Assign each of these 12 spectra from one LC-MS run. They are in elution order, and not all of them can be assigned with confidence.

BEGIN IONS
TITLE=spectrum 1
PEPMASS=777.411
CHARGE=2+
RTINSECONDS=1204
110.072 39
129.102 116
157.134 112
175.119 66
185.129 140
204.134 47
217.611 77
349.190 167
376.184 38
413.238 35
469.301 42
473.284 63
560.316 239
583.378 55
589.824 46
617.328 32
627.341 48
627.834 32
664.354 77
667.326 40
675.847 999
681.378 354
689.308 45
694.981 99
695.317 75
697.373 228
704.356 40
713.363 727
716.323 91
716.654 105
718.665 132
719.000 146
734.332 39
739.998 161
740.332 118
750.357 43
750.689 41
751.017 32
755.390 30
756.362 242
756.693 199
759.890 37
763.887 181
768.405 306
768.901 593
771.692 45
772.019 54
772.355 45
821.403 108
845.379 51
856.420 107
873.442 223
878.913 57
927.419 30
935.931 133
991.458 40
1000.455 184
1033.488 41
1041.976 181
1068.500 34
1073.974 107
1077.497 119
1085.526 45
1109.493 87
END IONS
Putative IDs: {"VGRRPDQQLQGDGK": 0.90}
Matched intensity: 38%
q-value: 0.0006
Source protein: SERPINE1 mRNA-binding protein 1 (Serbp1, Q9CY58)
Explained peaks: 129.102 = a2, 204.134 = y2, 376.184 = y4, 469.301 = b4, 589.824 = b10^2, 617.328 = y6, 664.354 = b6-NH3, 667.326 = b12-NH3^2, 675.847 = b12^2, 681.378 = b6, 704.356 = b13^2, 768.405 = prec-H2O^2, 768.901 = prec-NH3^2, 856.420 = y8-NH3, 873.442 = y8, 1068.500 = y10-NH3, 1085.526 = y10

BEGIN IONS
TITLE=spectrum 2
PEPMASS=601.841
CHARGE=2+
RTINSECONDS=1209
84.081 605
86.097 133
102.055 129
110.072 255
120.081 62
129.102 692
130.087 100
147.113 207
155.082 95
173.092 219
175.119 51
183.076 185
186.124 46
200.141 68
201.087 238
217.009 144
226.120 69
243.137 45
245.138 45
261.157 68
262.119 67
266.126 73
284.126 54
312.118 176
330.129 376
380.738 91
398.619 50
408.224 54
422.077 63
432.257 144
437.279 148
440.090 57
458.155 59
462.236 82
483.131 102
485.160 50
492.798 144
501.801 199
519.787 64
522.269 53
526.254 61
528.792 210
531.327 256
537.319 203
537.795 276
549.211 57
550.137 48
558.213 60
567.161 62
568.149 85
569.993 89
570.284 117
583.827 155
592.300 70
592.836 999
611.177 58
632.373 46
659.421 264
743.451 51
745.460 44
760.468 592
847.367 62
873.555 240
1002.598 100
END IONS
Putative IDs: {"EAELTKVREK": 0.99}
Matched intensity: 69%
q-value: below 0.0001
Source protein: Myosin-9 (Myh9, Q8VDD5)
Explained peaks: 84.081 = imm K-NH3, 86.097 = imm L/I, 102.055 = a1, 129.102 = y1-H2O, 130.087 = y1-NH3, 147.113 = y1, 173.092 = a2, 183.076 = b2-H2O, 201.087 = b2, 312.118 = b3-H2O, 330.129 = b3, 380.738 = y6^2, 432.257 = y3, 437.279 = y7^2, 492.798 = y8-H2O^2, 501.801 = y8^2, 519.787 = b9-H2O^2, 526.254 = b5-H2O, 528.792 = b9^2, 531.327 = y4, 537.319 = y9^2, 592.836 = prec-H2O^2, 659.421 = y5, 760.468 = y6, 873.555 = y7, 1002.598 = y8

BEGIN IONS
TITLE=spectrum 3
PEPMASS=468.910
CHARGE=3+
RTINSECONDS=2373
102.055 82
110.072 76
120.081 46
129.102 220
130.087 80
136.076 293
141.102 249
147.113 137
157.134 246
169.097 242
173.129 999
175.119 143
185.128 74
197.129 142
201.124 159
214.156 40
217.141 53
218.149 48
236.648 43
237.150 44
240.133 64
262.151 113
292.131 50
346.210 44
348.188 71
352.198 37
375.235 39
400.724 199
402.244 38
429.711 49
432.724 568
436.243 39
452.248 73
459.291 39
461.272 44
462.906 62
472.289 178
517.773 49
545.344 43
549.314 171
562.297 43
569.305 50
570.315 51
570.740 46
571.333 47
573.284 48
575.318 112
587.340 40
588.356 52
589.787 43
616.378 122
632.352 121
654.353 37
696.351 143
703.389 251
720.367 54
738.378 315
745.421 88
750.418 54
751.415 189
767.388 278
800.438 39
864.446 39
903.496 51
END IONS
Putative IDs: {"QLEMSAEAERLK": 0.90}
Matched intensity: 14%
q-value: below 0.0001
Source protein: Plectin (Plec, Q9QXS1)
Explained peaks: 102.055 = imm E, 129.102 = y1-H2O, 130.087 = y1-NH3, 147.113 = y1, 214.156 = a2, 452.248 = y8^2, 462.906 = prec-H2O^3, 517.773 = y9^2, 545.344 = y4, 573.284 = y10-H2O^2, 616.378 = y5, 745.421 = y6, 903.496 = y8
Likely interfering peptide: APAM[Oxidation]FNIR (2+, m/z 468.24): 169.097 = b2, 175.119 = y1, 240.133 = b3, 402.244 = y3, 549.314 = y4, 696.351 = y5, 767.388 = y6, 864.446 = y7

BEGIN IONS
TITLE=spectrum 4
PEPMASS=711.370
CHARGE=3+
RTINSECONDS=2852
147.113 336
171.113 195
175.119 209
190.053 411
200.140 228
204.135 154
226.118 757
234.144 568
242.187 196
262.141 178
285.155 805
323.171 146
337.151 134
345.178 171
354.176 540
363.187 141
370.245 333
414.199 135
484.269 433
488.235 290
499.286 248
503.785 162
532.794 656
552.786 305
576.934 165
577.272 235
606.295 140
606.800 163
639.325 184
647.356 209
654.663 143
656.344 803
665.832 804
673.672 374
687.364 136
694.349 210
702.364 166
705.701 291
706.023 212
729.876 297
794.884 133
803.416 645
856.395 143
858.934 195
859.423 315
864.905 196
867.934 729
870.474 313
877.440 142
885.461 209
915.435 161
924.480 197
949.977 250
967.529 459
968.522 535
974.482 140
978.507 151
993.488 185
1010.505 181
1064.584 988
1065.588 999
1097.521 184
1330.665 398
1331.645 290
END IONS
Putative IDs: {"LGNIEFKPESRVNGLDESK": 0.99}
Matched intensity: 40%
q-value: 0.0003
Source protein: Unconventional myosin-Ib (Myo1b, P46735)
Explained peaks: 147.113 = y1, 171.113 = b2, 234.144 = y2, 285.155 = b3, 345.178 = y3-H2O, 363.187 = y3, 414.199 = internal-GNIE, 552.786 = y10^2, 656.344 = b6-H2O, 665.832 = y12^2, 673.672 = y18^3, 705.701 = prec-NH3^3, 729.876 = y13^2, 803.416 = y14^2, 858.934 = y15-H2O^2, 859.423 = y15-NH3^2, 867.934 = y15^2, 885.461 = b16^2, 924.480 = y16^2, 949.977 = b17^2, 1330.665 = y12

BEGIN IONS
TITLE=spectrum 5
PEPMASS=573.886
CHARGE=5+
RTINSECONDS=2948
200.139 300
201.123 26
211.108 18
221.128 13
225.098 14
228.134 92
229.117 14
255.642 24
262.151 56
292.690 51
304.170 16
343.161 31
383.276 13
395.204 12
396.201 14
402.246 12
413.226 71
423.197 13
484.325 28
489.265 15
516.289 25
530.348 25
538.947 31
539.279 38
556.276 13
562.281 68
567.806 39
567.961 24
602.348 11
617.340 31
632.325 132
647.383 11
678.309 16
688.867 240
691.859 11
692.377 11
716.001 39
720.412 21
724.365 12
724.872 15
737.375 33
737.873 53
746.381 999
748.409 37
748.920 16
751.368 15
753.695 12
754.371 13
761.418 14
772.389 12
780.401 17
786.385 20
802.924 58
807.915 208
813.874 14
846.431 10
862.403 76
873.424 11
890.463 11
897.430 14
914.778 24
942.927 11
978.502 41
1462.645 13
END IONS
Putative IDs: {"QRQPPLLGDHPAEYGEGRGFPSVDSR": 0.90}
Matched intensity: 12%
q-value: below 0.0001
Source protein: Heterogeneous nuclear ribonucleoprotein L (Hnrnpl, G5E924)
Explained peaks: 255.642 = b4^2, 262.151 = y2, 304.170 = b5^2, 395.204 = y7-H2O^2, 396.201 = b3-NH3, 413.226 = b3, 539.279 = y10^2, 678.309 = y19^3, 716.001 = y20^3, 720.412 = b6, 753.695 = y21^3, 813.874 = y15^2, 862.403 = y16^2

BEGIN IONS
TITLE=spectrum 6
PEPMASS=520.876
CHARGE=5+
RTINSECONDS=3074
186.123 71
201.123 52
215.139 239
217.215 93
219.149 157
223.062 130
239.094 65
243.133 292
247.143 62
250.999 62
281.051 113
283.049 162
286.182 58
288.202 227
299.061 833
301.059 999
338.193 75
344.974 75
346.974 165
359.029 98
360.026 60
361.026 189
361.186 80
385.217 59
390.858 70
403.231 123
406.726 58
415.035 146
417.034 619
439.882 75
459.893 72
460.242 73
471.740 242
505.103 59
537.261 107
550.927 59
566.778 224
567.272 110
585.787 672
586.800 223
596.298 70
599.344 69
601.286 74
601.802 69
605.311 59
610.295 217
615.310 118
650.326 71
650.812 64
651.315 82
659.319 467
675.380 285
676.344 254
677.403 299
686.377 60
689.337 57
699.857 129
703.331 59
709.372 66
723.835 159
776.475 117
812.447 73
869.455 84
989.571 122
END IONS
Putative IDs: {"LDRLTSTATKDPEGFVGHPVNAFK": 0.90}
Matched intensity: 14%
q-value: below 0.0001
Source protein: Prolyl 4-hydroxylase subunit alpha-1 (P4ha1, Q60715)
Explained peaks: 201.123 = a2, 338.193 = y6^2, 385.217 = b3, 406.726 = y7^2, 471.740 = b9-NH3^2, 586.800 = y11^2, 599.344 = b5, 605.311 = y17^3, 675.380 = y6, 686.377 = b6, 699.857 = y13^2, 812.447 = y7, 869.455 = y8

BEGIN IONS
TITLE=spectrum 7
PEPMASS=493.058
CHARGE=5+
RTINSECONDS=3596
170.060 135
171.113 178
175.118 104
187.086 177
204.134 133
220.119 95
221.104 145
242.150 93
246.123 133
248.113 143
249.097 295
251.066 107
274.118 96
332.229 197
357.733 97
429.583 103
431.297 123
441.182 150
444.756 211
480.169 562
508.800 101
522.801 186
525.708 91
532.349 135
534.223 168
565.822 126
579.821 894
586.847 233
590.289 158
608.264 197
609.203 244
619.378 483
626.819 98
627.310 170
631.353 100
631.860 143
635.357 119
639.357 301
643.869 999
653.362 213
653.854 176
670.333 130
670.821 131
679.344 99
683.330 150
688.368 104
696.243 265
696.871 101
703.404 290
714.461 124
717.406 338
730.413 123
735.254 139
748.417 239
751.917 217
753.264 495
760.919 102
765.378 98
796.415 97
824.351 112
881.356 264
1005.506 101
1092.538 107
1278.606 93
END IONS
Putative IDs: {"GLQHPNIVRFYDSWESTVKGK": 0.90}
Matched intensity: 13%
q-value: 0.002
Source protein: Serine/threonine-protein kinase WNK1 (Wnk1, P83741)
Explained peaks: 171.113 = b2, 204.134 = y2, 332.229 = y3, 431.297 = y4, 532.349 = y5, 619.378 = y6, 730.413 = y7-H2O, 748.417 = y7

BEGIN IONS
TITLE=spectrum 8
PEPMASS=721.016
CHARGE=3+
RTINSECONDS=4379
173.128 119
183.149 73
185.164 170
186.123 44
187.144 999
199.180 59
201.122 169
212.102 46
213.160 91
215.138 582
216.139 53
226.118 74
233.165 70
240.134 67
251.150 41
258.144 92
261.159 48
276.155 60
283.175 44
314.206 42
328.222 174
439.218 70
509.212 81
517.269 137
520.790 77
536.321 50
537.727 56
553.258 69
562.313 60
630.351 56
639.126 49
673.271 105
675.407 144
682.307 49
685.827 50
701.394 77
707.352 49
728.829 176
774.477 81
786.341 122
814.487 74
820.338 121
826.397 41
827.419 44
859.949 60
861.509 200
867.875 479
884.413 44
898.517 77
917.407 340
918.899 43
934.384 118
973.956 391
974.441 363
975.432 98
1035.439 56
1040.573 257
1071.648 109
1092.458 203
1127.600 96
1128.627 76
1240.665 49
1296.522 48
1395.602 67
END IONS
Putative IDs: {"TLLVYDMNLREMENYEK": 0.99}
Matched intensity: 48%
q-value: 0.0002
Source protein: THO complex subunit 7 homolog (Thoc7, Q7TMY4)
Explained peaks: 185.164 = internal-LV-CO, 187.144 = a2, 213.160 = internal-LV, 215.138 = b2, 216.139 = b2 M+1, 258.144 = y2-H2O, 276.155 = y2, 328.222 = b3, 439.218 = y3, 553.258 = y4, 682.307 = y5, 728.829 = y11^2, 786.341 = y12^2, 867.875 = y13^2, 917.407 = y14^2, 973.956 = y15^2

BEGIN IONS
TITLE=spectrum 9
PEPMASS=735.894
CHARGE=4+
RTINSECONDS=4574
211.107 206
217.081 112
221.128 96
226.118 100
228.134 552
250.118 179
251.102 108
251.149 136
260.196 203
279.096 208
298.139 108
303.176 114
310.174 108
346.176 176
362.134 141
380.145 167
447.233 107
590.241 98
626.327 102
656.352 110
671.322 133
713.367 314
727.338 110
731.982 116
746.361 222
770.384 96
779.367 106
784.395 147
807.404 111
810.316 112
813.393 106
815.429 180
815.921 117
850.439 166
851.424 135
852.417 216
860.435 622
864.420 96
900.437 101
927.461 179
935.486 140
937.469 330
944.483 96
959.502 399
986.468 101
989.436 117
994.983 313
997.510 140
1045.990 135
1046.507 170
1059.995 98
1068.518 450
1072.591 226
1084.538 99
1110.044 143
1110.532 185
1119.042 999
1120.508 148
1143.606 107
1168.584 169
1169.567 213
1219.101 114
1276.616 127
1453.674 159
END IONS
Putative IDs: {"TQHLQELFSKVPFNQALVFSNLHSR": 0.90}
Matched intensity: 21%
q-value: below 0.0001
Explained peaks: 626.327 = y5, 656.352 = b11^2, 713.367 = y6, 815.429 = y14^2, 850.439 = b7, 860.435 = y7, 959.502 = y8, 997.510 = b8, 1072.591 = y9, 1084.538 = b9, 1143.606 = y10

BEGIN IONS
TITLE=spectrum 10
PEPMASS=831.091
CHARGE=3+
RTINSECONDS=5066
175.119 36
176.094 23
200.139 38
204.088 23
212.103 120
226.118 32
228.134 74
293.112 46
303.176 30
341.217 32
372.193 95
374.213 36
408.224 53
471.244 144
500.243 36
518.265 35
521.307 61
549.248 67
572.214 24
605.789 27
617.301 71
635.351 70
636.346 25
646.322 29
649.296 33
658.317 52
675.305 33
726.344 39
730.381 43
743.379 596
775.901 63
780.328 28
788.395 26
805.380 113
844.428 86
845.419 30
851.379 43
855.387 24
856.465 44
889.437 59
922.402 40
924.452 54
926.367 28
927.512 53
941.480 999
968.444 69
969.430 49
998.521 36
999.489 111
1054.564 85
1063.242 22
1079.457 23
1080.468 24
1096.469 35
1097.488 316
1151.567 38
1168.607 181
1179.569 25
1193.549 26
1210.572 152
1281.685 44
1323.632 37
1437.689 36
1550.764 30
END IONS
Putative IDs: {"KHDITELNSDAVNLISHATQER": 0.60}
Explained peaks: 175.119 = y1, 341.217 = internal-NLI, 471.244 = y8^2, 775.901 = b14^2, 788.395 = y21^3, 924.452 = y8-NH3, 941.480 = y8, 999.489 = y18^2, 1054.564 = y9, 1151.567 = y10-NH3, 1168.607 = y10, 1323.632 = b12, 1437.689 = b13, 1550.764 = b14

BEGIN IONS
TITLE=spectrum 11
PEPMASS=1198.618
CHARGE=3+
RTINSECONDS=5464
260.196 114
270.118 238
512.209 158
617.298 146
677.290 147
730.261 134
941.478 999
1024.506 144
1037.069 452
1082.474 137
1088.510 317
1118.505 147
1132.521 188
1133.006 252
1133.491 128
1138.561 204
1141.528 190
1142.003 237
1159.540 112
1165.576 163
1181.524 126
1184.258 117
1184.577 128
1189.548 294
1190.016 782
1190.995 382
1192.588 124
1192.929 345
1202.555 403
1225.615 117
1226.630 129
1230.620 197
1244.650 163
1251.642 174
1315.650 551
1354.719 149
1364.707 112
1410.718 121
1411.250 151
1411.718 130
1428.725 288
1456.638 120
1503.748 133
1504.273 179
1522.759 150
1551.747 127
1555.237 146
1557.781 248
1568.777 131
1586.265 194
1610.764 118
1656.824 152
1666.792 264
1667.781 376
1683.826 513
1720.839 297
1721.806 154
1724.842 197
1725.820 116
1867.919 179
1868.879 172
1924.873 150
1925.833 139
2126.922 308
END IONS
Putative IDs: {"VQSGSESVIQEYVDLRTRYSELTTLTSQYIK": 0.60}
Explained peaks: 1024.506 = b18^2, 1165.576 = y30^3, 1192.588 = prec-H2O^3, 1192.929 = prec-NH3^3, 1410.718 = y23^2, 1586.265 = b28^2, 1683.826 = y29^2

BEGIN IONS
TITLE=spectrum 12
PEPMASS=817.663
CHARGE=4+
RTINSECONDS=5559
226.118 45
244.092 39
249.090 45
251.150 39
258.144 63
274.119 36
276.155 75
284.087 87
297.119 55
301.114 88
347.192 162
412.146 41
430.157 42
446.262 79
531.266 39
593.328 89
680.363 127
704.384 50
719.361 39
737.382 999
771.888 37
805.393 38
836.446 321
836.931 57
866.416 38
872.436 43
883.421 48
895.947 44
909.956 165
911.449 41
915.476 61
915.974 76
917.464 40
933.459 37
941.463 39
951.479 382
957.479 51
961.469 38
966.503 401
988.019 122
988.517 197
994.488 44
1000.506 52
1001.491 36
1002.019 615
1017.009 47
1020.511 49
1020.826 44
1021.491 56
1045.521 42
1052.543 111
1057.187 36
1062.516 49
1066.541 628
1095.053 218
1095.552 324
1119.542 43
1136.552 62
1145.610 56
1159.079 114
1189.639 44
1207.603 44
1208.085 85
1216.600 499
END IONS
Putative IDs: {"VGMLWREAGLSWREFLAEGQDVGSFVAEK": 0.99}
Matched intensity: 77%
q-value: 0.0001
Source protein: Eukaryotic translation initiation factor 4 gamma 1 (Eif4g1, Q6NZJ6)
Explained peaks: 244.092 = internal-QD, 258.144 = y2-H2O, 274.119 = internal-SW, 276.155 = y2, 301.114 = internal-GQD, 347.192 = y3, 430.157 = internal-EGQD, 446.262 = y4, 531.266 = y10-H2O^2, 593.328 = y5, 680.363 = y6, 719.361 = y7-H2O, 737.382 = y7, 836.446 = y8, 872.436 = b7, 909.956 = b15^2, 933.459 = y9-H2O, 941.463 = y17^2, 951.479 = y9, 957.479 = b16-H2O^2, 966.503 = b16^2, 1000.506 = b9, 1002.019 = b17^2, 1062.516 = y10-NH3, 1066.541 = b18^2, 1095.053 = b19^2, 1095.552 = b19^2 M+1, 1119.542 = y11-NH3, 1136.552 = y11, 1159.079 = b20^2, 1207.603 = b21-H2O^2, 1208.085 = b21-NH3^2, 1216.600 = b21^2

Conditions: Sample: Mus musculus. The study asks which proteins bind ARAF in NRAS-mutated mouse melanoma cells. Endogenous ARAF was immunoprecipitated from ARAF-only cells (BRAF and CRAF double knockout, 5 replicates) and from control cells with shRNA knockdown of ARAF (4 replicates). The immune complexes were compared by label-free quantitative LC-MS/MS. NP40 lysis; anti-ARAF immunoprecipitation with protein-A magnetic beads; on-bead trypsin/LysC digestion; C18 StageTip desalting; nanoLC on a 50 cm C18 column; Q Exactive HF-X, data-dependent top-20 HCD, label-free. The sample: strain: NRAS-mutated mouse melanoma cells; material: cultured melanoma cells; medium: HAM F-12 with 10% fetal bovine serum; extract: anti-ARAF immunoprecipitation, on-bead tryptic digest. Proteolytic enzyme: trypsin. How were the spectra acquired? On Q Exactive HF-X, using HCD.